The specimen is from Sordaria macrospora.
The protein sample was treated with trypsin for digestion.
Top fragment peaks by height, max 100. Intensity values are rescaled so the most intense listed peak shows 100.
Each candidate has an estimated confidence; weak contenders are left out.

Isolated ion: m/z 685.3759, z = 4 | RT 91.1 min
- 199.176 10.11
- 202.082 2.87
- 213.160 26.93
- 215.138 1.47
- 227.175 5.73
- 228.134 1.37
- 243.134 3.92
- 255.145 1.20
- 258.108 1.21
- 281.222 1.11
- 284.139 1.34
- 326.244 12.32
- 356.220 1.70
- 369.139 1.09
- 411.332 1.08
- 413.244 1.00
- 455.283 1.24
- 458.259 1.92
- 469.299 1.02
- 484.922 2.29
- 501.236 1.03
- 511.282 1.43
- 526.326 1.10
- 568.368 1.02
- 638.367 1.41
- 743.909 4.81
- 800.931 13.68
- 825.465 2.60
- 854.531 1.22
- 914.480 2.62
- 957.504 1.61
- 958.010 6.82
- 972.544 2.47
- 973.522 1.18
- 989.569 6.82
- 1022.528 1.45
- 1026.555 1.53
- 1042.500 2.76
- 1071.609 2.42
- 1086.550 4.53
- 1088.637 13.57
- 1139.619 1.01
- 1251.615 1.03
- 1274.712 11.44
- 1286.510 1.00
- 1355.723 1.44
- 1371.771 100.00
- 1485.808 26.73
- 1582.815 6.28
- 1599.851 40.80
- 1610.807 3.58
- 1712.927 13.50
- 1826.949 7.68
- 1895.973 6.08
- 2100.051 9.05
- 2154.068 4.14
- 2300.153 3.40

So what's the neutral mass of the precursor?
(m/z − 1.00728) × 4 = 2737.474 Da.

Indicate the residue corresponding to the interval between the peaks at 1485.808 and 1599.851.
Spacing 114.043 -> asparagine (N), residue mass 114.043.

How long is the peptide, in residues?
It contains 24 residues.

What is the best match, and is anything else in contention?
VLLIEAGESNLNNPWVFRPGIFPR (firm)

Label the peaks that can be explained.
y8+ = 989.569, y9+ = 1088.637, y10+ = 1274.712, y11+ = 1371.771, y12+ = 1485.808, y13+ = 1599.851, y14+ = 1712.927, y15+ = 1826.949, y16++ = 957.504, y18+ = 2100.051, y20+ = 2300.153, b2+ = 213.160, b3+ = 326.244, b5+ = 568.368, b8+ = 825.465, b10+ = 1026.555, b11+ = 1139.619, y2-NH3+ = 255.145, y7-NH3++ = 413.244, y8-NH3+ = 972.544, y9-NH3+ = 1071.609, y13-NH3+ = 1582.815, y16-H2O+ = 1895.973, y19-NH3+ = 2154.068, int(SN) = 202.082, int(IE-CO) = 215.138, int(LL) = 227.175, int(NL) = 228.134, int(IE) = 243.134, int(EAG) = 258.108, int(PW) = 284.139, int(LIE) = 356.220, int(LLIE) = 469.299

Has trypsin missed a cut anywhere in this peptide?
None were missed.

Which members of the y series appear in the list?
y8, y9, y10, y11, y12, y13, y14, y15, y16, y18 and y20.